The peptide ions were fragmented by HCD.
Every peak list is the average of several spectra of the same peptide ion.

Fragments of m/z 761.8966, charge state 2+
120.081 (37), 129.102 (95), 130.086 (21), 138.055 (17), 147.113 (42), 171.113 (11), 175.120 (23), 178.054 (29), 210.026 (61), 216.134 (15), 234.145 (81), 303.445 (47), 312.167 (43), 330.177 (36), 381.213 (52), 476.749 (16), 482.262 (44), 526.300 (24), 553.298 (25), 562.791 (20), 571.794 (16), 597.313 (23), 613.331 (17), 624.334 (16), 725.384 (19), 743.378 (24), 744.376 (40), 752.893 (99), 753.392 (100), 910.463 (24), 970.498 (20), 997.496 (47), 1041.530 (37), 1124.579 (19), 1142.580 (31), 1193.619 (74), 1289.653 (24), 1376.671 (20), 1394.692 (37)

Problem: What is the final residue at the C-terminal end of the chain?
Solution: Lysine (K)

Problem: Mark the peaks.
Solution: 120.081 is imm(F), 129.102 is y1-H2O, 130.086 is y1-NH3, 147.113 is y1, 216.134 is y2-H2O, 234.145 is y2, 312.167 is b4-H2O, 330.177 is b4, 381.213 is y3, 476.749 is b11-H2O^2, 482.262 is y4, 526.300 is b6, 553.298 is y5, 562.791 is b13-H2O^2, 571.794 is b13^2, 597.313 is y12^2, 613.331 is b7, 624.334 is y6, 725.384 is y7, 752.893 is precursor-H2O^2, 753.392 is precursor-H2O^2 iso1, 910.463 is y9, 970.498 is b11, 997.496 is y10, 1041.530 is b12, 1124.579 is b13-H2O, 1142.580 is b13, 1193.619 is y12, 1289.653 is b14, 1376.671 is b15, 1394.692 is y15

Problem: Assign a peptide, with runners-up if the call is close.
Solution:
1) KGGSPVSGQTAATFSK (0.99)